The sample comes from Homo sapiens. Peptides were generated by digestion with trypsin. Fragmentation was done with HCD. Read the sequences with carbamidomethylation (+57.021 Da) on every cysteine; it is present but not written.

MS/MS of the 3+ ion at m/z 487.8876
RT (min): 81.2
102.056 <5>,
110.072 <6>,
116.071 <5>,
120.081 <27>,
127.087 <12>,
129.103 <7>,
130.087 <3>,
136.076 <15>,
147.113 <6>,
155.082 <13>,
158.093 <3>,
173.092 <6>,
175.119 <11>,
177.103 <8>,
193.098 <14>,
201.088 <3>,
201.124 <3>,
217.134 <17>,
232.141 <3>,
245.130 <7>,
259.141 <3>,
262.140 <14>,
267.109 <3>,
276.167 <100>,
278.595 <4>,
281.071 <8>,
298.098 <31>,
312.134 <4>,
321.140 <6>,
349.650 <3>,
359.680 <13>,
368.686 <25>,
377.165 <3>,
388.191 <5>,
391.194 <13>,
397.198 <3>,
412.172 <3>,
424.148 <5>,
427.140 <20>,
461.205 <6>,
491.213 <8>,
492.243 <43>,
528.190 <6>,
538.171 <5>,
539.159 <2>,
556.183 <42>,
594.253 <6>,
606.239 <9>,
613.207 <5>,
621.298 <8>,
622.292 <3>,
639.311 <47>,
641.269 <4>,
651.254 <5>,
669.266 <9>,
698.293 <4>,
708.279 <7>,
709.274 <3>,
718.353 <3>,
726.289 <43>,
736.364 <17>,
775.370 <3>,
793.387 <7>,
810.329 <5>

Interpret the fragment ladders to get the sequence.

The uncharged mass of the precursor at m/z 487.8876 (3+) is 1460.641 Da.

Take water plus a proton (19.018) as the start and read the y series from the C-terminus:
y1 175.119: +156.101 = R
y2 276.167: +101.048 = T
y3 391.194: +115.027 = D
y4 492.243: +101.049 = T
y5 639.311: +147.068 = F
y6 736.364: +97.053 = P
y7 793.387: +57.023 = G
Interval from the last y ion to the full peptide (MH+): 668.26 = a stretch of undetermined residues

b-ion ladder, read starting at the N-terminus, from a single proton (1.007):
b2 298.098: +297.091 = a gap that could be C(+57.02) + H
b3 427.140: +129.042 = E
b4 556.183: +129.043 = E
b5 669.266: +113.083 = L/I
b6 726.289: +57.023 = G

That gives [gap 297.091]EELGPFTDTR; these steps do not settle the rest. L = Leu or Ile.

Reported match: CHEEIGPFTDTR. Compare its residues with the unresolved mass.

The gap of 297.091 is C[+57.0215]H, calculated 297.090.
Its calculated mass is 1460.635 Da, and the precursor gives 1460.641.

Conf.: almost certain
Peak identities: 102.056 is immonium E, 110.072 is immonium H, 120.081 is immonium F, 127.087 is int. GP-CO, 155.082 is int. GP, 158.093 is y1-NH3, 175.119 is y1, 217.134 is int. PF-CO, 245.130 is int. PF, 259.141 is y2-NH3, 267.109 is int. HE, 276.167 is y2, 278.595 is b4²⁺, 298.098 is b2, 359.680 is y6-H2O²⁺, 368.686 is y6²⁺, 388.191 is y7-H2O²⁺, 391.194 is y3, 397.198 is y7²⁺, 412.172 is b7²⁺, 427.140 is b3, 461.205 is int. PFTD, 492.243 is y4, 528.190 is a4, 538.171 is b4-H2O, 556.183 is b4, 621.298 is y5-H2O, 639.311 is y5, 641.269 is a5, 651.254 is b5-H2O, 669.266 is b5, 698.293 is a6, 708.279 is b6-H2O, 718.353 is y6-H2O, 726.289 is b6, 736.364 is y6, 775.370 is y7-H2O, 793.387 is y7